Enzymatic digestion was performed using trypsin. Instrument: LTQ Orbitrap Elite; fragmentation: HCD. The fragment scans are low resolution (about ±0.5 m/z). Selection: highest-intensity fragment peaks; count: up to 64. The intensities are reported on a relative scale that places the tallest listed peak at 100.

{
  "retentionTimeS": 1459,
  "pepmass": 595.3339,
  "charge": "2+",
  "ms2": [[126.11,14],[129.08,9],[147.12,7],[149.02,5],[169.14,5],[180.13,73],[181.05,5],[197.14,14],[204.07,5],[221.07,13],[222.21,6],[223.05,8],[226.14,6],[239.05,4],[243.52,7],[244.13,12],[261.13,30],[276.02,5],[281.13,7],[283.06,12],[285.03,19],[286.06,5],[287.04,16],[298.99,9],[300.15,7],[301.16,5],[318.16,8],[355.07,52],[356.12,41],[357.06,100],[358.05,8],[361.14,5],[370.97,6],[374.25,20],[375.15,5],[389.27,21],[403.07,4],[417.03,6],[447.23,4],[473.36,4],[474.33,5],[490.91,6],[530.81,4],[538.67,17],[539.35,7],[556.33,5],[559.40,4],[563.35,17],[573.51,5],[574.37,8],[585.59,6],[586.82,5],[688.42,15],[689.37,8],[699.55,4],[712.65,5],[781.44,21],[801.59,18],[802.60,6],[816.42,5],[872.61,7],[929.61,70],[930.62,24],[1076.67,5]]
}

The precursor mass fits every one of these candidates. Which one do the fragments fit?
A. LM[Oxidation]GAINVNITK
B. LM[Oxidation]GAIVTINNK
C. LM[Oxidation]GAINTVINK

C
Matched b and y ions per candidate: 12 for A, 11 for B and 14 for C.

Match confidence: near certain
Peak annotations:
129.08 y1-18
147.12 y1
244.13 y2-17 or b2-17
261.13 y2 or b2
318.16 b3
361.14 a4
374.25 y3
375.15 y3 M+1
389.27 b4
473.36 y4
474.33 a5
538.67 y10^2
556.33 y5-18
574.37 y5
688.42 y6
801.59 y7
802.60 y7 M+1
816.42 b8
872.61 y8
929.61 y9
930.62 y9 M+1
1076.67 y10